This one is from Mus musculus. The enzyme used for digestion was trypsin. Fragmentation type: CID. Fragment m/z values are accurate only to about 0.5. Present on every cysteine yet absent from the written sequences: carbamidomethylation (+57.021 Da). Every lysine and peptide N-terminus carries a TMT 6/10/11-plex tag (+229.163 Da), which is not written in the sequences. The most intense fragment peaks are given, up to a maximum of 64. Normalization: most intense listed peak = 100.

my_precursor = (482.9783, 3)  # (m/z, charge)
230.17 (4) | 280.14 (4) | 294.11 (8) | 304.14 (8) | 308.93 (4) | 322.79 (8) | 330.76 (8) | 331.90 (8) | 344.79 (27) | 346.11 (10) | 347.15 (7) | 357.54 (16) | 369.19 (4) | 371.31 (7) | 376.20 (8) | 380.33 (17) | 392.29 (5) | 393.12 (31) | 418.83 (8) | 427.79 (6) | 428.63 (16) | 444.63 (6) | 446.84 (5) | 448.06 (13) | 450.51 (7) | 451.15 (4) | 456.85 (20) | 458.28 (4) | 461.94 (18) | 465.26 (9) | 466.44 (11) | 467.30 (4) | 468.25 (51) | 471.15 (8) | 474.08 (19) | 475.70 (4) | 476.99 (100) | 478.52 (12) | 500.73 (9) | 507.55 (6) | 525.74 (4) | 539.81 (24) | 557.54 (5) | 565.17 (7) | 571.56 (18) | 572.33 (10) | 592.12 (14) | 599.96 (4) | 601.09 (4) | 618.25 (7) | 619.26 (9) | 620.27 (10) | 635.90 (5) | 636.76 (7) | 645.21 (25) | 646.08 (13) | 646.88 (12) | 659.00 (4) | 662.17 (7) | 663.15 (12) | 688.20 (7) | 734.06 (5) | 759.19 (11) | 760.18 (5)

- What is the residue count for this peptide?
  Number of residues: 9.

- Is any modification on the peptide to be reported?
  Modifications to report: none.

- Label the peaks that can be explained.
  476.99 = parent-H2O+++ | 468.25 = y4 | 393.12 = b3++ | 344.79 = b2++ | 539.81 = b6++ | 380.33 = y7++ | 369.19 = y3

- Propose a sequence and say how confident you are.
  KTPPPVPPR
Probability correct: 95%

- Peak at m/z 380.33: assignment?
  The annotation at m/z 380.33 is y7++, which stands for the last 7 residues (PPPVPPR), charge 2+.

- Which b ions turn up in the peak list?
  b2, b3 and b6.

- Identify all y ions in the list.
  y3, y4 and y7.